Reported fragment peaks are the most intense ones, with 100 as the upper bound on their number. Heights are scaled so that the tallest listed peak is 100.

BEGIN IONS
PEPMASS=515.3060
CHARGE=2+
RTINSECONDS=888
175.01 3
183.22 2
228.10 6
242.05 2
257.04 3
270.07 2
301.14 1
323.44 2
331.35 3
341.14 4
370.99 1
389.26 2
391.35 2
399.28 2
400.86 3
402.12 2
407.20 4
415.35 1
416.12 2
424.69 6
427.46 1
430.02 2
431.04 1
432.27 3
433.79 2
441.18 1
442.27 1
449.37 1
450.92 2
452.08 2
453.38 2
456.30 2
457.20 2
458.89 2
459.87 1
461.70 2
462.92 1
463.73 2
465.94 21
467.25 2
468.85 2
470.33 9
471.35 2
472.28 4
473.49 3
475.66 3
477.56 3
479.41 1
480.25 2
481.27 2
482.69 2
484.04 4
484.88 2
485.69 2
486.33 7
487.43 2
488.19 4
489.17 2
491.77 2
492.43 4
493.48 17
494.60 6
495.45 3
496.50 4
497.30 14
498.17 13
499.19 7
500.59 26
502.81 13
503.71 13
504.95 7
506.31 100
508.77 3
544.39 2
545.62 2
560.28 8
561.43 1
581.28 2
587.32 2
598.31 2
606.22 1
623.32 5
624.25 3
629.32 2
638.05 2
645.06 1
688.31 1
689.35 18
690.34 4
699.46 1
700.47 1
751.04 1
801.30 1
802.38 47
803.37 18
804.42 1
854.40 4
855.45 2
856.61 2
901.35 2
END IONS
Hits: {"VKLEQTGVR": "firm, 99%"}
Elemental formula: C44H80N14O14 | Theoretical neutral mass: 1028.5978 Da | Backbone bonds with an ion: 6 of 8 | Precursor neutral mass: 1028.597 Da | Residues the ladder does not order: T6-V8
Explained peaks:
| m/z | ion |
|---|---|
| 175.01 | y1 |
| 228.10 | b2 |
| 341.14 | b3 |
| 432.27 | y4 |
| 465.94 | y8^2 |
| 470.33 | b4 |
| 471.35 | b4 iso1 |
| 506.31 | precursor-18^2 |
| 560.28 | y5 |
| 561.43 | y5 iso1 |
| 581.28 | b5-17 |
| 689.35 | y6 |
| 690.34 | y6 iso1 |
| 802.38 | y7 |
| 803.37 | y7 iso1 |
| 855.45 | b8 |
| 856.61 | b8 iso1 |

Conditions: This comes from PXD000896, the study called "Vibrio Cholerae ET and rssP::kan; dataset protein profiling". Sample origin: Vibrio cholerae. The sample: strain: N16961 (El Tor O1); material: culture supernatant; genotype: wild type; medium: LB broth; fraction: gel segment 10. Protease used: trypsin. Tandem mass spectra were obtained on LTQ Orbitrap Velos. Fragment masses are of low resolution, good to about 0.5 m/z.